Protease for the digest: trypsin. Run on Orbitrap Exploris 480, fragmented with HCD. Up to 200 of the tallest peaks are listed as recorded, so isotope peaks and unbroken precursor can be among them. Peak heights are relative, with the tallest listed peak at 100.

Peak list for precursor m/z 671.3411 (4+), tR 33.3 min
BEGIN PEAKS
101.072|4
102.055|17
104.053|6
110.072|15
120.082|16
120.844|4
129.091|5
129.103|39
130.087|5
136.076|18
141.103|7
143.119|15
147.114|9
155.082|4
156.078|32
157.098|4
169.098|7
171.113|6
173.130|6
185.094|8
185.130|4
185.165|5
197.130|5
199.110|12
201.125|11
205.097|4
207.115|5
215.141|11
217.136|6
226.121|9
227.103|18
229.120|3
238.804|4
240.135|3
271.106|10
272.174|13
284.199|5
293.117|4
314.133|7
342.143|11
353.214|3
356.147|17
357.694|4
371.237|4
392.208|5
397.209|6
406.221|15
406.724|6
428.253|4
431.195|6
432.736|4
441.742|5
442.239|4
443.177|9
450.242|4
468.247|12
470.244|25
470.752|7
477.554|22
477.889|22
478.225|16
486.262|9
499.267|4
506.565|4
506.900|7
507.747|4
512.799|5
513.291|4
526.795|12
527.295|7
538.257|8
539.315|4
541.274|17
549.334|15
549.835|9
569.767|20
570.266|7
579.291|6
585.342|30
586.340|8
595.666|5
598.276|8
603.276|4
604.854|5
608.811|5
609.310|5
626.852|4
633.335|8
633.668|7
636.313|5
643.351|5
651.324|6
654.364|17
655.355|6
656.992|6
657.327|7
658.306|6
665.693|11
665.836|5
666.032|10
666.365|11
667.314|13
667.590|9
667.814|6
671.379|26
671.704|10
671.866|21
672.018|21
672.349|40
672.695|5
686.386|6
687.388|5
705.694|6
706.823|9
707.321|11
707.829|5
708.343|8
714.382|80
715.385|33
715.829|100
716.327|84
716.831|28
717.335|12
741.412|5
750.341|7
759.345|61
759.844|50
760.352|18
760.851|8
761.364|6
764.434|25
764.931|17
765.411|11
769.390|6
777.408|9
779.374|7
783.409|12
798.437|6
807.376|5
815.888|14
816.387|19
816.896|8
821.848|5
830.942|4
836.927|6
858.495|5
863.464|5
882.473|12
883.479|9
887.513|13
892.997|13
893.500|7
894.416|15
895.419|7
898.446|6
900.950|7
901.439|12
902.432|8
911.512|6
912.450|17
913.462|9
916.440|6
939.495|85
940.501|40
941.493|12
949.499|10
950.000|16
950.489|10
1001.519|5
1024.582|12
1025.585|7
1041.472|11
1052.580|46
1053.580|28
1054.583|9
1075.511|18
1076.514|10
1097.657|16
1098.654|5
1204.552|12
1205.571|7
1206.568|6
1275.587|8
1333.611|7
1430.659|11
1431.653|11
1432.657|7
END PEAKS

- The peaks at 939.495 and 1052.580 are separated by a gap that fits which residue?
  The spacing of 113.085 matches leucine or isoleucine (L/I), whose residue mass is 113.084.

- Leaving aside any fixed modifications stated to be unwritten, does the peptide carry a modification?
  No modification to report.

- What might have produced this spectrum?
  * VRLTDEPAGLLSPEEYEELAKADH, probability 0.99

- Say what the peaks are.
  715.83 y12^2, 939.50 b9, 716.33 y12^2 isotope, 714.38 b6, 759.35 y13^2, 759.84 y13^2 isotope, 1052.58 b10, 940.50 b9 isotope, 715.39 b6 isotope, 156.08 y1, 585.34 b5, 716.83 y12^2 2nd isotope, 1053.58 b10 isotope, 470.24 y4, 477.89 y12^3 isotope, 477.55 y12^3, 816.39 y14^2 isotope, 1075.51 y9, 136.08 imm. Y, 760.35 y13^2 2nd isotope, 227.10 internal-EP, 912.45 y8, 356.15 internal-PEE, 541.27 y5, 654.36 y6, 102.06 imm. E, 120.08 b2-NH3^2, 478.23 y12^3 2nd isotope, 406.22 b7^2, 110.07 imm. H, 143.12 internal-GL-CO, 815.89 y14^2, 667.31 y11^2, 1204.55 y10, 199.11 internal-EP-CO, 1024.58 a10, 526.80 b10^2, 783.41 y7, 717.34 y12^2 3rd isotope, 882.47 b8, 1431.65 y12 isotope, 342.14 y3, 215.14 internal-LT, 201.13 internal-LS, 1430.66 y12, 707.32 y12-NH3^2, 1076.51 y9 isotope, 950.49 b17^2, 271.11 y2, 226.12 internal-PAG, 883.48 b8 isotope, 443.18 internal-TDEP, 706.82 y12-H2O^2, 1054.58 b10 2nd isotope, 185.09 internal-SP, 760.85 y13^2 3rd isotope, 538.26 y9^2, 816.90 y14^2 2nd isotope, 586.34 b5 isotope, 527.30 b10^2 isotope, 169.10 internal-PA, 1432.66 y12 2nd isotope, 1205.57 y22-NH3^2, 657.33 y18^3 isotope, 506.90 y13^3 isotope, 1025.59 a10 isotope, 750.34 y13-H2O^2, 900.95 y16^2, 1333.61 y11, 141.10 internal-PA-CO, 667.81 y11^2 isotope, 686.39 a6, 173.13 internal-LS-CO, 397.21 b7-H2O^2, 656.99 y18^3, 658.31 y11-H2O^2, 171.11 internal-GL, 406.72 b7^2 isotope, 807.38 y14-NH3^2, 441.74 b8^2, 197.13 internal-LT-H2O, 707.83 y12-NH3^2 isotope, 687.39 a6 isotope, 392.21 y7^2, 284.20 internal-GLL, 185.13 internal-LA, 506.57 y13^3, 157.10 internal-SP-CO, 357.69 b6^2, 626.85 b12^2, 432.74 b8-H2O^2, 293.12 internal-EY

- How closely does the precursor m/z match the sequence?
  Calculated m/z: 671.3369; error: +6.3 ppm.

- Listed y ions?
  y1, y2, y3, y4, y5, y6, y7, y8, y9, y10, y11, y12, y13, y14, y16 and y18.

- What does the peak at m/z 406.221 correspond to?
  m/z 406.221 is due to b7^2, that is, the first 7 residues (VRLTDEP), charge 2+.